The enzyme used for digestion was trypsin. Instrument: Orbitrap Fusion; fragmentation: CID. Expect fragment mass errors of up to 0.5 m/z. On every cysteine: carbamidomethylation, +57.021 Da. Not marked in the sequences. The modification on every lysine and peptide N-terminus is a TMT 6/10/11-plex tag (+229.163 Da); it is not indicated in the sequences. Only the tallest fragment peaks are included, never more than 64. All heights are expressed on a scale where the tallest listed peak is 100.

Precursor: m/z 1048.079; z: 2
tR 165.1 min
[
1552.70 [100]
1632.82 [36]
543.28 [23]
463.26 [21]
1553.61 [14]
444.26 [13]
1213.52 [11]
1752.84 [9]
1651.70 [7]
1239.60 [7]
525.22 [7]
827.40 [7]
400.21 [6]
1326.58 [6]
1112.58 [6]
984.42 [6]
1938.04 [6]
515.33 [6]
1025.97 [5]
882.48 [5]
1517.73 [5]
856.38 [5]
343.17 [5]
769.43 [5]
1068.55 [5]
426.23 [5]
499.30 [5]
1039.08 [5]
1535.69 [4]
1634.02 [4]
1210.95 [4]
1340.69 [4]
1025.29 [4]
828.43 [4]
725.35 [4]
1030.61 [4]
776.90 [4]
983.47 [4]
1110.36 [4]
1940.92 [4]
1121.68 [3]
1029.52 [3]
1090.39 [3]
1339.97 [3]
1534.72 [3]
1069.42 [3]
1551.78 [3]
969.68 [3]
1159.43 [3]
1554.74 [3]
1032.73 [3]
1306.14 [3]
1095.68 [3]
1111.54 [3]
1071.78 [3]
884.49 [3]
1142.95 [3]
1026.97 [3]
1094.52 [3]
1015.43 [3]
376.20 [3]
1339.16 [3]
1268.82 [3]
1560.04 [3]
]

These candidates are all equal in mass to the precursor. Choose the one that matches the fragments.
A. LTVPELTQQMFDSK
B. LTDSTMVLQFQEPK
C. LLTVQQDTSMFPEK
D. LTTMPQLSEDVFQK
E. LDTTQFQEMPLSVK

A, that is, LTVPELTQQMFDSK.

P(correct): 0.99
Assignments: 376.20 = y1; 463.26 = y2; 725.35 = y4; 856.38 = y5; 984.42 = y6; 1112.58 = y7; 1213.52 = y8; 1326.58 = y9; 1552.70 = y11; 776.90 = y11++; 1651.70 = y12; 1752.84 = y13; 343.17 = b1; 444.26 = b2; 543.28 = b3; 769.43 = b5; 882.48 = b6; 983.47 = b7; 1111.54 = b8; 1239.60 = b9; 1517.73 = b11; 1632.82 = b12; 1534.72 = y11-H2O; 1535.69 = y11-NH3; 426.23 = b2-H2O; 525.22 = b3-H2O; 515.33 = a3; 1039.08 = precursor-H2O++; 1553.61 = y11 M+1; 1634.02 = b12 M+1